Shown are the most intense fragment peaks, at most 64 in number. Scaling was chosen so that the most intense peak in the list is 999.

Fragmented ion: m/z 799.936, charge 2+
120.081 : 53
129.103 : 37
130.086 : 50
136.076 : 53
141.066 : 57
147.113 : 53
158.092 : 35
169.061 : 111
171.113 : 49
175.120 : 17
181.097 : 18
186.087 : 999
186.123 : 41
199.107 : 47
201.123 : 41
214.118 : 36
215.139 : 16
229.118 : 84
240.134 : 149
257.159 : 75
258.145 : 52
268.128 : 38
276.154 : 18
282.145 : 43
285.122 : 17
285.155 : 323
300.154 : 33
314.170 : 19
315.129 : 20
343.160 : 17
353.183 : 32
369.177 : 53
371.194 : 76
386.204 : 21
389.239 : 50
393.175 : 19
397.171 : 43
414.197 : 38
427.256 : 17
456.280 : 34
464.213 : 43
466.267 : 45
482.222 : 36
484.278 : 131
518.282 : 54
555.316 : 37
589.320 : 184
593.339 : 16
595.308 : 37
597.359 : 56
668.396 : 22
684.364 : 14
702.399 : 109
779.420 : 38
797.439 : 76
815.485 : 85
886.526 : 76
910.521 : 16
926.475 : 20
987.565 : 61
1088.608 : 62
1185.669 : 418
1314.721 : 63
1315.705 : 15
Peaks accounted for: y1 +K 147.113, y2 +E 276.154, y3 +L 389.239, y4 +E 518.282, y5 +A 589.320, y6 +I 702.399, y7 +L 815.485, y8 +A 886.526, y9 +T 987.565, y10 +T 1088.608, y11 +P 1185.669, y11²⁺ 593.339, y12 +E 1314.721, b2 +AN 186.087, b3 +V 285.155, b4 +E 414.197, y1-H2O 129.103, y1-NH3 130.086, y2-H2O 258.145, b2-NH3 169.061, b3-NH3 268.128, b4-NH3 397.171, a2 158.092, a3 257.159, a4 386.204, internal PT-CO 171.113, internal PT-H2O 181.097, internal NV-CO 186.123, internal PT 199.107, internal VE-CO 201.123, internal NV 214.118, internal VE 229.118, internal PTT-H2O 282.145, internal PTT 300.154, internal IAE 314.170, internal NVE 343.160, internal PTTA 371.194, internal LIAE 427.256, internal PTTAL 484.278, internal PTTALI 597.359, y12+i 1315.705
Plausible peptides:
1) ANVEPTTALIAELEK, probability 99%
Elemental formula: C70H119N17O25 | Monoisotopic mass: 1597.8563 Da | Bonds covered: 13 of 14 | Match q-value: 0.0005 | Observed mass: 1597.857 Da | Order not shown by the fragments: A1-N2

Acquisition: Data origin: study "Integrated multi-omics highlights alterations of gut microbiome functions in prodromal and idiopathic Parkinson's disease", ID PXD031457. Experimental condition: organism: human gut metagenome; material: feces. Cleaved with trypsin. MS instrument: Q Exactive HF.